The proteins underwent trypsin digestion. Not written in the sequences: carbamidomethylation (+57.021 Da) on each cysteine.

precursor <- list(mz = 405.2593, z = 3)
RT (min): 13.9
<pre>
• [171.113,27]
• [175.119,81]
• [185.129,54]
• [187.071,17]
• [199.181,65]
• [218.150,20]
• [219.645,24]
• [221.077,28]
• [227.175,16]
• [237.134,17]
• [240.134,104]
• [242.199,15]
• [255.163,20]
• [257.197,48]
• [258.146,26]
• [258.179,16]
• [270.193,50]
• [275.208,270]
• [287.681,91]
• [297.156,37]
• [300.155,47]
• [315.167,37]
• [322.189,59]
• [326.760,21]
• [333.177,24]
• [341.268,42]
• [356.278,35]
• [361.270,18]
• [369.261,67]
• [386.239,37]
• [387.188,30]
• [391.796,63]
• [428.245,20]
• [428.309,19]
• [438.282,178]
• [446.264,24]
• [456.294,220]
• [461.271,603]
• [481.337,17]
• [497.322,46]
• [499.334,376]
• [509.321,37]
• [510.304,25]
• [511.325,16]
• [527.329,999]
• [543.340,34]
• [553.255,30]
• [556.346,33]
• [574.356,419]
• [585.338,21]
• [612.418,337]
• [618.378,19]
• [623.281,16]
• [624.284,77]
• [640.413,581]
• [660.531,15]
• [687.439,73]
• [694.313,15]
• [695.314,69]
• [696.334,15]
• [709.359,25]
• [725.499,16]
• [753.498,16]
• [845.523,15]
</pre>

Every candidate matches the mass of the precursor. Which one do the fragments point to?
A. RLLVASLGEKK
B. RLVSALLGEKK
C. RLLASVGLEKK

Answer: B, RLVSALLGEKK. b and y ions matched: 7 for A, 11 for B and 5 for C.

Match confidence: 0.99
Assignments:
| m/z | ion |
|---|---|
| 171.113 | internal LG |
| 185.129 | internal AL |
| 187.071 | internal GE |
| 199.181 | internal LL-28 |
| 219.645 | b4-18^2 |
| 227.175 | internal LL |
| 240.134 | internal EK-18 |
| 242.199 | a2 |
| 255.163 | b5-18^2 |
| 257.197 | y2-18 |
| 258.146 | internal EK |
| 258.179 | y2-17 |
| 270.193 | b2 |
| 275.208 | y2 |
| 287.681 | y5^2 |
| 297.156 | internal GEK-18 |
| 300.155 | internal LGE |
| 315.167 | internal GEK |
| 341.268 | a3 |
| 369.261 | b3 |
| 386.239 | y3-18 |
| 438.282 | b4-18 |
| 456.294 | b4 |
| 461.271 | y4 |
| 499.334 | a5 |
| 509.321 | b5-18 |
| 510.304 | b5-17 |
| 527.329 | b5 |
| 556.346 | y5-18 |
| 574.356 | y5 |
| 612.418 | a6 |
| 640.413 | b6 |
| 687.439 | y6 |
| 725.499 | a7 |
| 753.498 | b7 |